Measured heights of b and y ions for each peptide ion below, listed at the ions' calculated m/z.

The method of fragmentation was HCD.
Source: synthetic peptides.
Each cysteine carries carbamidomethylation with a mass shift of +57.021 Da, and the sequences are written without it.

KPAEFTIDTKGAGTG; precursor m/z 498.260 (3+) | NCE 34
177.0870 13 y2
226.1550 8 b2
234.1084 3 y3
297.1921 7 b3
337.6790 6 b6++
362.1670 4 y5
410.2140 2 y9++
426.2347 23 b4
490.2620 21 y6
573.3031 61 b5
591.3097 34 y7
594.8166 2 b11++
630.3351 7 b12++
658.8459 2 b13++
674.3508 100 b6
706.3366 75 y8
787.4349 10 b7
819.4207 10 y9
902.4618 7 b8
1003.5095 5 b9

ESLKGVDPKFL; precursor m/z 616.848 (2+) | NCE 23
217.0819 3 b2
279.1703 26 y2
330.1660 2 b3
407.2653 2 y3
452.2686 1 y8++
458.2609 3 b4
477.7664 8 b9++
504.3181 100 y4
508.8106 2 y9++
515.2824 1 b5
551.3006 30 b10++
614.3508 8 b6
619.3450 3 y5
729.3777 94 b7
775.4349 7 y7
826.4305 1 b8
903.5298 2 y8
954.5255 15 b9

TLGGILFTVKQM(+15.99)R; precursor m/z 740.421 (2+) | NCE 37
175.1190 72 y1
215.1390 77 b2
272.1605 26 b3
329.1819 100 b4
389.7156 15 y6++
442.2660 51 b5
450.2129 31 y3
463.2498 18 y7++
519.7919 23 y8++
578.3079 44 y4
633.3553 23 y11++
677.3763 31 y5
778.4240 69 y6
925.4924 90 y7
1038.5764 62 y8
1265.7035 38 y11

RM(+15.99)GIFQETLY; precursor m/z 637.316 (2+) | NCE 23
182.0812 26 y1
295.1652 43 y2
375.1918 5 b6++
396.2129 8 y3
439.7131 20 b7++
474.2493 17 b4
490.2369 100 b8++
525.2555 6 y4
546.7789 57 b9++
621.3177 15 b5
653.3141 3 y5
749.3763 23 b6
800.3825 3 y6
878.4189 34 b7
979.4666 91 b8
1092.5507 38 b9

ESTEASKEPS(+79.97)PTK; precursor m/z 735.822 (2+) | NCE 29
147.1128 20 y1
217.0819 16 b2
345.2133 66 y3
447.1722 21 b4
577.2605 21 y10++
609.2643 100 y5
627.7843 48 y11++
671.3003 43 y12++
733.3363 16 b7
862.3788 90 b8
953.4340 53 y8
1024.4711 47 y9